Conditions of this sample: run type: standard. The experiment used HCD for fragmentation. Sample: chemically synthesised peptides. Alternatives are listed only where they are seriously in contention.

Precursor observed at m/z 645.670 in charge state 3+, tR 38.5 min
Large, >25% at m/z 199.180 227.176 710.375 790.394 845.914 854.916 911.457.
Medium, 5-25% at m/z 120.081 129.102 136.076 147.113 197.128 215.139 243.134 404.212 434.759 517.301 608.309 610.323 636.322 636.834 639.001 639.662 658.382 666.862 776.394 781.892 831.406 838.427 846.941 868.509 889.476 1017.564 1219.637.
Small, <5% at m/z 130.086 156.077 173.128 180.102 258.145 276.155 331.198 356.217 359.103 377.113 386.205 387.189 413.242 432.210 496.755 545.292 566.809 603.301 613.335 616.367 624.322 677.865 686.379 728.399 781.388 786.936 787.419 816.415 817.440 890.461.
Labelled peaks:
mz,ion
147.113,y1
276.155,y2
404.212,y3
517.301,y4
616.367,y5
776.394,y6
889.476,y7
1017.564,y8
566.809,y9++
1219.637,y10
610.323,y10++
666.862,y11++
710.375,y12++
790.394,y13++
854.916,y14++
911.457,y15++
227.176,b2
356.217,b3
129.102,y1-H2O
130.086,y1-NH3
258.145,y2-H2O
386.205,y3-H2O
387.189,y3-NH3
781.388,y13-H2O++
781.892,y13-NH3++
845.914,y14-H2O++
199.180,a2
639.662,precursor-H2O+++
215.139,internal LE-CO
243.134,internal LE
359.103,internal EC(+57.02)S-H2O
377.113,internal EC(+57.02)S
Putative peptide: LLEC(+57.02)SLSDKLC(+57.02)VIQEK (high)
Chemical formula: C82H143N21O28S2
Theoretical neutral mass: 1933.9853 Da
Share of listed intensity explained: 75%
Cleavages seen: 15 of 15
Observed mass: 1933.988 Da
Residues whose order the peaks leave open: none